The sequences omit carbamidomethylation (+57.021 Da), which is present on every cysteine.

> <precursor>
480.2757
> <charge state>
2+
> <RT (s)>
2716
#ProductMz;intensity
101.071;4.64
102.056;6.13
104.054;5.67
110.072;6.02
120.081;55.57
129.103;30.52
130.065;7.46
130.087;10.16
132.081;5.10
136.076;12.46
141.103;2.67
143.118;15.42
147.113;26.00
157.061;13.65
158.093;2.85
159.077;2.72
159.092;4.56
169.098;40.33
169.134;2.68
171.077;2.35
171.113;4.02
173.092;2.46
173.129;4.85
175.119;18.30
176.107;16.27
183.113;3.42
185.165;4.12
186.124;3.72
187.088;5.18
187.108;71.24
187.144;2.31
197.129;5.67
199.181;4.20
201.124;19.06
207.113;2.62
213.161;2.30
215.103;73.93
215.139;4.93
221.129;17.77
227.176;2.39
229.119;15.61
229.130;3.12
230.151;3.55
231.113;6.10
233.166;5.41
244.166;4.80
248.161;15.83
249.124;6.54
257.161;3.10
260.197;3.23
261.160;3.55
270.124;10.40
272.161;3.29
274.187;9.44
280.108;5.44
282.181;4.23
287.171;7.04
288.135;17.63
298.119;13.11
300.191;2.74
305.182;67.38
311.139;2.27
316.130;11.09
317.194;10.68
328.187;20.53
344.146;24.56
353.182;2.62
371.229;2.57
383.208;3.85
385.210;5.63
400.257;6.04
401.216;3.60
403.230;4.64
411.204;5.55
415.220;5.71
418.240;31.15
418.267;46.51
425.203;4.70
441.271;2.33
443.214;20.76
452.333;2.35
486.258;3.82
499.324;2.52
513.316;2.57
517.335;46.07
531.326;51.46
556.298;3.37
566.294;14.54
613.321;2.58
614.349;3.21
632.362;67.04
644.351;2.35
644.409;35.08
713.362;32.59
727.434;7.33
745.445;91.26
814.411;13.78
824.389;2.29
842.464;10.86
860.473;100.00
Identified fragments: 147.113 y1; 248.161 y2; 305.182 y3; 418.267 y4; 517.335 y5; 632.362 y6; 745.445 y7; 860.473 y8; 215.103 b2; 328.187 b3; 443.214 b4; 129.103 y1-H2O; 130.087 y1-NH3; 230.151 y2-H2O; 287.171 y3-H2O; 400.257 y4-H2O; 201.124 y4-NH3 2+; 499.324 y5-H2O; 614.349 y6-H2O; 727.434 y7-H2O; 842.464 y8-H2O; 425.203 b4-H2O; 187.108 a2; 300.191 a3; 415.220 a4; 143.118 internal-LG-CO; 159.077 internal-GT; 171.113 internal-LG; 185.165 internal-VL-CO; 213.161 internal-VL; 229.119 internal-DL; 272.161 internal-LGT; 344.146 internal-DLD; 371.229 internal-VLGT; 385.210 internal-DVLG; 441.271 internal-LDVL
Candidate: VDLDVLGTK (99%)
PTMs: none; Theoretical neutral mass: 958.5335 Da; Mass error: +3.5 ppm; Matched intensity: 58%; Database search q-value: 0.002; Source protein: Amine oxidase (LOC116308554, A0A6P8JAX2); Protein positions: 185-193; Neutral mass: 958.537 Da

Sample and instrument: In terms of species, the sample is from Actinia fragacea. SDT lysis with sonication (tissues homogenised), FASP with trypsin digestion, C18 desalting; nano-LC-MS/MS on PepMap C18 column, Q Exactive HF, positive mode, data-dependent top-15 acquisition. Experimental condition: extract: SDT buffer protein extract, trypsin digest. Proteins were digested with trypsin. Instrument used: Q Exactive HF. Fragmentation used: HCD.